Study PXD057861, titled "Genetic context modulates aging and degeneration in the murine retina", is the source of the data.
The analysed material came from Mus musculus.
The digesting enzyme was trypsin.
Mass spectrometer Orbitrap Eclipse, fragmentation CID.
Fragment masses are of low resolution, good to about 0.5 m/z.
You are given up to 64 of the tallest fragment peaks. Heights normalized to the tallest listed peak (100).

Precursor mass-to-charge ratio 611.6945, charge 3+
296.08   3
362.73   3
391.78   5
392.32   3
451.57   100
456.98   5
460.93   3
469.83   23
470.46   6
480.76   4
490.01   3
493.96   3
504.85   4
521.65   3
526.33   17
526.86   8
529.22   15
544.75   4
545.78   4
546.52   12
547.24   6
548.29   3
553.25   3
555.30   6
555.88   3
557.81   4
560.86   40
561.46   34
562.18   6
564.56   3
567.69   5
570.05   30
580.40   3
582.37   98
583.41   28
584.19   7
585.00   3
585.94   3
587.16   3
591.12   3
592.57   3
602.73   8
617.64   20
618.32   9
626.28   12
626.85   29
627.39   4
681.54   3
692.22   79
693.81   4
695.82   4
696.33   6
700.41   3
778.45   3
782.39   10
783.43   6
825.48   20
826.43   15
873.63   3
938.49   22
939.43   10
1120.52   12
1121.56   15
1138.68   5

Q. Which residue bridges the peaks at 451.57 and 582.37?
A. A gap of 130.80 fits methionine (M), residue mass 131.04.

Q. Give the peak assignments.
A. y1 (451.57) | y2 (582.37) | y4 (782.39) | y4++ (391.78) | y6++ (504.85) | b3 (696.33) | b4 (825.48) | b5 (938.49) | b5++ (469.83) | b6++ (526.33) | b7 (1138.68) | b7++ (570.05) | b8++ (626.28) | b9++ (692.22) | y2 isotope (583.41) | y4 isotope (783.43) | b5 isotope (939.43)

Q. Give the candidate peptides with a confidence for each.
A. (tmtpro)-LYDEIISLMK(tmtpro), probability 99%

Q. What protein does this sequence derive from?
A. Lysosomal acid lipase/cholesteryl ester hydrolase (Lipa, Q9Z0M5), residues 385 to 394.

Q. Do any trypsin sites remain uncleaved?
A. There are none.

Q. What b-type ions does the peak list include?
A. b3, b4, b5, b6, b7, b8 and b9.

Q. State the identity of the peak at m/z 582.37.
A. The annotation at m/z 582.37 is y2, which stands for the last 2 residues (MK), charge 1+.